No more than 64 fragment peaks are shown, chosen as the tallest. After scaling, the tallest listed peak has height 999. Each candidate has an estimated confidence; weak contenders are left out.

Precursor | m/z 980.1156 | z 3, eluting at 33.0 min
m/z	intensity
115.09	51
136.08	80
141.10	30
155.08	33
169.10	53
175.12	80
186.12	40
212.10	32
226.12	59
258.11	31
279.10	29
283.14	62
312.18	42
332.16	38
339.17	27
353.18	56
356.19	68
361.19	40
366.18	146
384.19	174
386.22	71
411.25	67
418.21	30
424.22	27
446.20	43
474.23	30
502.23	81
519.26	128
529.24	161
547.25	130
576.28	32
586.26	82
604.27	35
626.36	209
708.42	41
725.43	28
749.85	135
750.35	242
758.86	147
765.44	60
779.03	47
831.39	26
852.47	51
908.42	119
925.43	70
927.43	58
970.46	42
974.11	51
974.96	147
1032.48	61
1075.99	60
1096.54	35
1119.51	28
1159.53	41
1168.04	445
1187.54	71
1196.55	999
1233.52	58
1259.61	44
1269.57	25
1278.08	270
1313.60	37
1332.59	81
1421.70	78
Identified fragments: 175.12 -> y1 +R; 386.22 -> y3 +PN; 831.39 -> y14 2+; 925.43 -> y16 2+ +ST; 974.96 -> y17 2+ +V; 1032.48 -> y18 2+ +D; 1075.99 -> y19 2+ +S; 1119.51 -> y20 2+ +S; 1168.04 -> y21 2+ +P; 1196.55 -> y22 2+ +G; 1278.08 -> y23 2+ +Y; 1313.60 -> y24 2+ +A; 908.42 -> y25 3+ +P; 927.43 -> y26 3+ +G; 384.19 -> b5; 547.25 -> b6 +Y; 604.27 -> b7 +G; 1159.53 -> y21-NH3 2+; 1187.54 -> y22-H2O 2+; 1269.57 -> y23-NH3 2+; 366.18 -> b5-H2O; 529.24 -> b6-H2O; 586.26 -> b7-H2O; 356.19 -> a5; 519.26 -> a6; 576.28 -> a7; 974.11 -> p-H2O 3+; 141.10 -> int(PA-CO); 155.08 -> int(GP); 169.10 -> int(PA); 212.10 -> int(PN); 226.12 -> int(GPA); 283.14 -> int(GGPA); 332.16 -> int(PAY); 136.08 -> Y immonium
Candidate: TGGPAYGPSSDVSTASETESEKREEPNR
Match probability: 90%
Calculated mass: 2937.3224 Da
Error: +0.9 ppm
Explained intensity: 68%
Cleavages seen: 14 of 27
From protein: RNA-binding protein FXR2 (FXR2, P51116)
Position in protein: 438-465
Observed mass: 2937.325 Da

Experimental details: The sample comes from Homo sapiens. Sample details: material: kidney tissue; method: LC-MS/MS, Q Exactive HF. The protease used was trypsin. For these spectra the fragmentation method was HCD.